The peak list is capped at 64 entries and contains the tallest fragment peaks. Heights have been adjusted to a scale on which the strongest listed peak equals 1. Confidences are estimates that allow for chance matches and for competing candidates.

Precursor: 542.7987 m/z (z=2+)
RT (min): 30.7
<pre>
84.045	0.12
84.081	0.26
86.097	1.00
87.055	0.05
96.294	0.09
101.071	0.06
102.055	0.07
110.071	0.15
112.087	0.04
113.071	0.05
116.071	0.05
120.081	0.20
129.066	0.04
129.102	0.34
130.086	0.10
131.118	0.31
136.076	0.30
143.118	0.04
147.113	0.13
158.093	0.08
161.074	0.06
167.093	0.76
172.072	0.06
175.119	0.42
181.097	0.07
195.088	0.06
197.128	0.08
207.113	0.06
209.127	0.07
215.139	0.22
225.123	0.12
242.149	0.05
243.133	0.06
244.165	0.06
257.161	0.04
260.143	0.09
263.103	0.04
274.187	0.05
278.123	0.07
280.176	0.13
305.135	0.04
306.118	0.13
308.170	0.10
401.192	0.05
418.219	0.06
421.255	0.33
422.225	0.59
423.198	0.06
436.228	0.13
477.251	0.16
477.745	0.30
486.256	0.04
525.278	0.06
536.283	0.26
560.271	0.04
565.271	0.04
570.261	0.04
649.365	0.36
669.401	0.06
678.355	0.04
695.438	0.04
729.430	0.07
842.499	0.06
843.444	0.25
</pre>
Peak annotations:
m/z 84.05: imm(Q-NH3)
m/z 86.10: imm(L/I)
m/z 101.07: imm(Q)
m/z 110.07: imm(H)
m/z 112.09: imm(R-NH3)
m/z 120.08: imm(F)
m/z 158.09: y(1)-NH3+
m/z 175.12: y(1)+
m/z 225.12: b(2)-NH3+
m/z 242.15: b(2)+
m/z 257.16: y(2)-NH3+
m/z 263.10: internal DF
m/z 274.19: y(2)+
m/z 280.18: internal H(+57.02)I-CO
m/z 308.17: internal H(+57.02)I
m/z 418.22: b(3)-H2O+
m/z 421.26: y(3)+
m/z 422.23: y(6)++
m/z 423.20: internal H(+57.02)ID
m/z 436.23: b(3)+
m/z 477.25: y(7)-H2O++
m/z 477.75: y(7)-NH3++
m/z 486.26: y(7)++
m/z 536.28: y(4)+
m/z 649.37: y(5)+
m/z 843.44: y(6)+
Suggested sequence: LQH(+57.02)IDFVR
Probability correct: 0.90
Next best: none in contention
Modified residues: carbamidomethylation on H3
Elemental formula: C49H77N15O13
Theoretical neutral mass: 1083.5825 Da
Intensity explained: 55%
Protein match: Large ribosomal subunit protein bL25 (rplY, Q8XE69)
Residues: 86-93
Observed mass: 1083.583 Da

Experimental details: The specimen is from Escherichia coli. Digested with trypsin. Which instrument and fragmentation? Q Exactive and HCD.